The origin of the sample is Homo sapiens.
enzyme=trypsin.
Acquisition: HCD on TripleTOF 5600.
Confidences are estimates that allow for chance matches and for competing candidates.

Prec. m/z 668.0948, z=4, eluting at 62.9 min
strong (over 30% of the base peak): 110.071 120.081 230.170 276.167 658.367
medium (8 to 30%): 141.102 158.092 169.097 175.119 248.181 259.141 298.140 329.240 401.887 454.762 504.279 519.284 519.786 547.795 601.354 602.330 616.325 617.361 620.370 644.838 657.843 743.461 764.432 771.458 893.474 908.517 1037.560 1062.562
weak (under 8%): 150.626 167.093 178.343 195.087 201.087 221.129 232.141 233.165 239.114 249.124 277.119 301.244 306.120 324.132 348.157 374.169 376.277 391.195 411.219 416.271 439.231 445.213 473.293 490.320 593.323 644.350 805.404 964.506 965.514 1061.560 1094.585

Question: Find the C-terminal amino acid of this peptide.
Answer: Arginine, symbol R.

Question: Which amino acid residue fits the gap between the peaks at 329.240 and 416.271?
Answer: The step is 87.031; serine (S) has residue mass 87.032 and matches it.

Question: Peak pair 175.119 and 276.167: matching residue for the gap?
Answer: A difference of 101.048 is observed; it matches threonine (T), residue mass 101.048.

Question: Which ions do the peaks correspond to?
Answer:
- 110.071: Imm-H
- 120.081: Imm-F
- 141.102: int(PA-CO)
- 158.092: y1-NH3
- 167.093: int(GH-CO)
- 169.097: int(PA)
- 175.119: y1
- 195.087: int(GH)
- 201.087: int(AE)
- 221.129: int(TF-CO)
- 230.170: tag ion
- 239.114: int(HT)
- 249.124: int(TF)
- 259.141: y2-NH3
- 276.167: y2
- 277.119: int(FE)
- 298.140: int(EPA)
- 301.244: a1
- 306.120: int(HEG-H2O)
- 324.132: int(HEG)
- 329.240: b1
- 348.157: int(AEF)
- 374.169: y3-NH3
- 391.195: y3
- 411.219: b10(3+)
- 416.271: b2
- 445.213: int(FEPA)
- 454.762: b7(2+)
- 473.293: b3
- 504.279: y4
- 519.284: b8(2+)
- 519.786: b8(2+) iso1
- 547.795: b9(2+)
- 601.354: b4
- 616.325: b10(2+)
- 617.361: y5
- 657.843: b11-H2O(2+)
- 658.367: b5
- 743.461: a6
- 764.432: y6
- 771.458: b6
- 893.474: y7
- 908.517: b7
- 964.506: y8
- 965.514: y8 iso1
- 1037.560: b8
- 1061.560: y9
- 1062.562: y9 iso1
- 1094.585: b9

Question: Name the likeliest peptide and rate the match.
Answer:
1) [+229.1629]-VSGQGLHEGHTFEPAEFIIDTR	99%

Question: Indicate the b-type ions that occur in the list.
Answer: b1, b2, b3, b4, b5, b6, b7, b8, b9 and b10.

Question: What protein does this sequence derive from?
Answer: Filamin-A (FLNA, P21333), residues 2052 to 2073.